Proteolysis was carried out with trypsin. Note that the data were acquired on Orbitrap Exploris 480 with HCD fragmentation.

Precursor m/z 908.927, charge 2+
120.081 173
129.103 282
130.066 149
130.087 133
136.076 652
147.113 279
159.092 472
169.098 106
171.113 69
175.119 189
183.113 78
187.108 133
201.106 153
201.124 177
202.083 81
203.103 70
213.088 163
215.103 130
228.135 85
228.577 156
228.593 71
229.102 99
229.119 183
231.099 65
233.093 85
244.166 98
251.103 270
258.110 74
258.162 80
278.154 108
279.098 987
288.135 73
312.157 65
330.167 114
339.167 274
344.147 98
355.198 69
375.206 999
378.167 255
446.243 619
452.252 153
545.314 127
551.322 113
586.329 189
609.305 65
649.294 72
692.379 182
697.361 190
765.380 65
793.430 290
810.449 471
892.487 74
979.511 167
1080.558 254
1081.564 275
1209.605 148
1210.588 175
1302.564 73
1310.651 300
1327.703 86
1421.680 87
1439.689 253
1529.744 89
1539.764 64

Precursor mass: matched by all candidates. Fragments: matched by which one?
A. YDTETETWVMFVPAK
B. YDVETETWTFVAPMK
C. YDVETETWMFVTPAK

B, that is, YDVETETWTFVAPMK. b and y ions that find a matching peak: 3 for A, 14 for B and 9 for C.

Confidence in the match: 99%
What each peak is: 120.081 [imm. F], 129.103 [y1-H2O], 130.087 [y1-NH3], 136.076 [imm. Y], 147.113 [y1], 159.092 [imm. W], 169.098 [internal AP], 171.113 [internal VA], 187.108 [internal DV-CO], 201.106 [internal PM-CO], 201.124 [internal VE-CO], 203.103 [internal ET-CO], 213.088 [internal ET-H2O], 215.103 [internal DV], 229.102 [internal PM], 229.119 [internal VE], 231.099 [internal ET], 251.103 [a2], 278.154 [y2], 279.098 [b2], 288.135 [internal TW], 312.157 [internal VET-H2O], 330.167 [internal VET], 344.147 [internal DVE], 375.206 [y3], 378.167 [b3], 446.243 [y4], 545.314 [y5], 692.379 [y6], 793.430 [y7], 979.511 [y8], 1080.558 [y9], 1081.564 [y9+i], 1209.605 [y10], 1310.651 [y11], 1421.680 [y12-H2O], 1439.689 [y12]